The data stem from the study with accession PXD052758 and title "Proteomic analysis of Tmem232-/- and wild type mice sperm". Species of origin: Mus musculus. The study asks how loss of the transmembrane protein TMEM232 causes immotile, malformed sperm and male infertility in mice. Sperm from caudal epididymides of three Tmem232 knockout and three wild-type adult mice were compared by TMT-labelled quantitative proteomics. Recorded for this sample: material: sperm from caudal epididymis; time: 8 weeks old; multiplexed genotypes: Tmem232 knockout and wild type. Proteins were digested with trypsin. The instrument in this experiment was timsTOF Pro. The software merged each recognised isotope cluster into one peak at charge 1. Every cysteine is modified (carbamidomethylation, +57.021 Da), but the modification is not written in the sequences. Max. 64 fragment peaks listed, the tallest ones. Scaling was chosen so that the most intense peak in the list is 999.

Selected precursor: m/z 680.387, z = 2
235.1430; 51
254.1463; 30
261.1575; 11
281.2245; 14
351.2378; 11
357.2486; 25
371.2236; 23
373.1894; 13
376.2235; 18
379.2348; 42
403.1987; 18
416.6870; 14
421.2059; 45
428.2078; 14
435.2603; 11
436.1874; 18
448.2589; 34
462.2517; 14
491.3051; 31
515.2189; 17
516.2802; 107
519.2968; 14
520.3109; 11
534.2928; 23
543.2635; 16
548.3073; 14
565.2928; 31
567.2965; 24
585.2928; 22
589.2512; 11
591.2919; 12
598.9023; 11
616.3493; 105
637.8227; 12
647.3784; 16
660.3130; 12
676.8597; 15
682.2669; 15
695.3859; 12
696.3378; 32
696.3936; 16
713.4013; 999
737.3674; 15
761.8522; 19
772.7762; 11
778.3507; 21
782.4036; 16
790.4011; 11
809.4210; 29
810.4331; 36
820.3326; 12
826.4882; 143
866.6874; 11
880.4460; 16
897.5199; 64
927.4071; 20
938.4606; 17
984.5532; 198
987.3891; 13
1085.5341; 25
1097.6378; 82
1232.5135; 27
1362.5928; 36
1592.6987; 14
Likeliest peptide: YVISAIPPALGMK [near certain]
Chemical formula: C64H106N14O16S
Share of listed intensity explained: 68%
Bonds covered: 8 of 12
Protein match: Amine oxidase [flavin-containing] B (Maob, Q8BW75)
Residues: 259-271
Precursor neutral mass: 1358.759 Da
Labelled peaks: 235.1430 a_2 | 373.1894 internal-ALGM | 376.2235 b_3 | 379.2348 internal-AIPP | 448.2589 y_4 | 516.2802 b_5-H2O | 519.2968 y_5 | 534.2928 b_5 | 567.2965 internal-PPALGM | 616.3493 y_6 | 647.3784 b_6 | 713.4013 y_7 | 826.4882 y_8 | 897.5199 y_9 | 984.5532 y_10 | 1097.6378 y_11